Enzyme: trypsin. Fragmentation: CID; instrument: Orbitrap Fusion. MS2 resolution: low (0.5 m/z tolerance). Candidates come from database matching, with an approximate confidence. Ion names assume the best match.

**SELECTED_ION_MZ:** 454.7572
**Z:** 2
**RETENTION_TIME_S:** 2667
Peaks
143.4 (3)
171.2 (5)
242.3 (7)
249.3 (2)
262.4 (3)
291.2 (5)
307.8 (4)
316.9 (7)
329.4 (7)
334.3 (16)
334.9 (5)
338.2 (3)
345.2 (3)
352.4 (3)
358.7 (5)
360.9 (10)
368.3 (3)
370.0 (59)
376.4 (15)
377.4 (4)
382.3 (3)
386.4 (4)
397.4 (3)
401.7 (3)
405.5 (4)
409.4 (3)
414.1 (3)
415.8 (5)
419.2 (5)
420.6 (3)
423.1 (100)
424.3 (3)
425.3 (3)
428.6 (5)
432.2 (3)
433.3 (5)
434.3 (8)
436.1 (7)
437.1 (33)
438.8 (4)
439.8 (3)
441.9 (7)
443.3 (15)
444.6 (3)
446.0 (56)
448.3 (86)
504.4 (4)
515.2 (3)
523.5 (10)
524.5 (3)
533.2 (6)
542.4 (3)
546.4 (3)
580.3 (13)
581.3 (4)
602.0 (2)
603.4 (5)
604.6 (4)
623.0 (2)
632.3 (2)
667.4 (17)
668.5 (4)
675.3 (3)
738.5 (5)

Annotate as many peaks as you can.
ion	m/z
b2	171.2
b3	242.3
b4	329.4
y4^2	334.3
y5-18^2	360.9
b5-18	368.3
y5^2	370.0
y1	376.4
y1 13C	377.4
b5	386.4
precursor-18^2	446.0
b6-18	515.2
y2	523.5
y2 13C	524.5
b6	533.2
y3	580.3
y3 13C	581.3
y4	667.4
y4 13C	668.5
y5	738.5

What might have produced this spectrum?
GIASGM[Oxidation]K[TMT6plex]
Probability: 0.95
Other candidates: none

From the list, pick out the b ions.
b2, b3, b4, b5 and b6.

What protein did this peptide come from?
Ephrin type-A receptor 6 (Epha6, Q62413), residues 780 to 786 (shared; other genes: 3).

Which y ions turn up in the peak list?
y1, y2, y3, y4 and y5.

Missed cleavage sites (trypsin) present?
None.